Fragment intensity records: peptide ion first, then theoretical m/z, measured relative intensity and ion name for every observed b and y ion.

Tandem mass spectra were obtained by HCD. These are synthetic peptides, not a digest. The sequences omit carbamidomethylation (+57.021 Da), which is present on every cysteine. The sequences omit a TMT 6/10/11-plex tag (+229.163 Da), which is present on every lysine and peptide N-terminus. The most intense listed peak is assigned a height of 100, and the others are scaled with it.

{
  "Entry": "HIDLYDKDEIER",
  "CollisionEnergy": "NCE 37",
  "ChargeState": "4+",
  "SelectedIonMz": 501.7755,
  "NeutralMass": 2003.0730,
  "mz": [175.119, 184.118, 240.660, 298.174, 304.162, 354.716, 367.229, 417.246, 480.313, 493.761, 509.790, 546.288, 567.304, 595.340, 648.835, 661.315, 705.377, 708.424, 729.903, 762.891, 794.425, 819.433],
  "rel_int": [25, 12, 3, 94, 5, 6, 100, 14, 10, 1, 45, 22, 67, 80, 72, 11, 35, 16, 1, 27, 2, 2],
  "label": ["y1", "b1^2", "b2^2", "b3^2", "y2", "b4^2", "b1", "y3", "b2", "b6^2", "y6^2", "y4", "y7^2", "b3", "y8^2", "y5", "y9^2", "b4", "b8^2", "y10^2", "b9^2", "y11^2"]
}

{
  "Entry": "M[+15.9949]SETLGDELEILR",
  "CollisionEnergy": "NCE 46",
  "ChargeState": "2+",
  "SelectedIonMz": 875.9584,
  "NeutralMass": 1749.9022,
  "mz": [175.119, 288.203, 377.206, 401.287, 593.280, 643.414, 694.328, 772.456, 807.412, 864.433, 887.483, 944.505, 979.460, 1057.589, 1108.503, 1158.636, 1287.679, 1374.711],
  "rel_int": [100, 19, 4, 33, 4, 25, 7, 46, 2, 1, 3, 7, 4, 10, 2, 7, 8, 5],
  "label": ["y1", "y2", "b1", "y3", "b3", "y5", "b4", "y6", "b5", "b6", "y7", "y8", "b7", "y9", "b8", "y10", "y11", "y12"]
}

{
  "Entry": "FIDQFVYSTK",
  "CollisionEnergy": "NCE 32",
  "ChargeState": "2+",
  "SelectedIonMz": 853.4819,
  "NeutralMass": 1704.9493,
  "mz": [376.276, 377.239, 477.323, 490.323, 564.355, 605.350, 727.419, 733.408, 826.487, 880.477, 973.556, 979.545, 1101.614, 1142.608, 1216.641, 1229.640, 1329.725],
  "rel_int": [28, 52, 21, 28, 39, 100, 52, 31, 29, 37, 19, 34, 40, 17, 22, 7, 15],
  "label": ["y1", "b1", "y2", "b2", "y3", "b3", "y4", "b4", "y5", "b5", "y6", "b6", "y7", "b7", "y8", "b8", "y9"]
}

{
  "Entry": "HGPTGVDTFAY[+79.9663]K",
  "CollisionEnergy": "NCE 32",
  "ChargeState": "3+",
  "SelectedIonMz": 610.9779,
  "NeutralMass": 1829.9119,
  "mz": [261.155, 311.679, 340.190, 345.675, 367.229, 376.276, 389.724, 419.209, 424.251, 447.238, 469.733, 497.761, 527.246, 571.296, 606.814, 619.305, 622.351, 679.372, 690.343, 778.441, 837.411, 893.468, 938.459, 994.516, 1053.486, 1141.584],
  "rel_int": [2, 6, 32, 42, 17, 37, 18, 47, 17, 79, 5, 49, 2, 6, 9, 77, 8, 19, 100, 17, 28, 18, 9, 9, 8, 1],
  "label": ["b3^2", "b4^2", "b5^2", "y3^2", "b1", "y1", "b6^2", "y4^2", "b2", "b7^2", "y5^2", "b8^2", "y6^2", "b9^2", "b10^2", "y2", "b4", "b5", "y3", "b6", "y4", "b7", "y5", "b8", "y6", "b9"]
}

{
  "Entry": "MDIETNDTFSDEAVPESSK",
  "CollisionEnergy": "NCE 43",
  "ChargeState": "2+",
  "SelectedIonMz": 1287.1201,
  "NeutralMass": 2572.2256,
  "mz": [361.211, 376.276, 463.308, 476.238, 550.340, 589.322, 679.382, 718.364, 776.435, 819.412, 875.504, 933.455, 946.541, 1048.482, 1149.530, 1498.657, 1627.699],
  "rel_int": [16, 13, 12, 100, 21, 22, 5, 29, 58, 8, 4, 6, 2, 21, 5, 4, 2],
  "label": ["b1", "y1", "y2", "b2", "y3", "b3", "y4", "b4", "y5", "b5", "y6", "b6", "y7", "b7", "b8", "b11", "b12"]
}

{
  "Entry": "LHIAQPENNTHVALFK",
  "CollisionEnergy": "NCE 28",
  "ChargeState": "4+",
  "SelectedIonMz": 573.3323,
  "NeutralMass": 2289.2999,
  "mz": [240.660, 262.176, 297.202, 318.718, 332.721, 343.254, 376.276, 396.750, 472.300, 480.313, 495.598, 500.279, 509.798, 523.344, 528.621, 542.965, 552.300, 579.845, 589.995, 593.397, 623.841, 636.428, 636.867, 664.434, 674.365, 701.388, 707.465, 742.894, 749.914, 792.493, 813.944, 849.462, 943.593],
  "rel_int": [6, 2, 21, 3, 33, 3, 11, 59, 3, 47, 18, 23, 2, 24, 13, 2, 14, 2, 3, 12, 3, 18, 6, 28, 8, 6, 40, 3, 100, 14, 3, 8, 4],
  "label": ["b2^2", "y2^2", "b3^2", "y3^2", "b4^2", "b1", "y1", "b5^2", "y6^2", "b2", "b11^3", "y11^3", "b7^2", "y2", "b12^3", "y12^3", "b13^3", "y8^2", "b14^3", "b3", "b9^2", "y3", "y9^2", "b4", "b10^2", "y10^2", "y4", "b11^2", "y11^2", "b5", "y12^2", "y13^2", "y6"]
}

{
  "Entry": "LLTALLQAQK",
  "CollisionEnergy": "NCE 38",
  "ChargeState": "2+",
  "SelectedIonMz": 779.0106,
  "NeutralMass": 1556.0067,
  "mz": [343.254, 376.276, 456.338, 504.334, 557.386, 575.371, 628.423, 703.430, 741.507, 816.514, 854.591, 929.598, 982.650, 1000.635, 1053.687, 1101.683, 1181.745, 1214.767],
  "rel_int": [100, 48, 64, 38, 52, 58, 71, 61, 85, 44, 42, 33, 30, 27, 13, 30, 11, 30],
  "label": ["b1", "y1", "b2", "y2", "b3", "y3", "b4", "y4", "b5", "y5", "b6", "y6", "b7", "y7", "b8", "y8", "b9", "y9"]
}

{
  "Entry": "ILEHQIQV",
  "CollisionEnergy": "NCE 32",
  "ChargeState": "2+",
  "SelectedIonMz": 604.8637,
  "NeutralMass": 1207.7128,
  "mz": [246.145, 343.254, 359.229, 361.724, 425.753, 456.338, 482.295, 546.324, 585.381, 722.440, 850.498, 963.582],
  "rel_int": [8, 3, 4, 14, 100, 3, 26, 26, 16, 22, 13, 7],
  "label": ["y2", "b1", "y3", "b4^2", "b5^2", "b2", "b6^2", "b7^2", "b3", "b4", "b5", "b6"]
}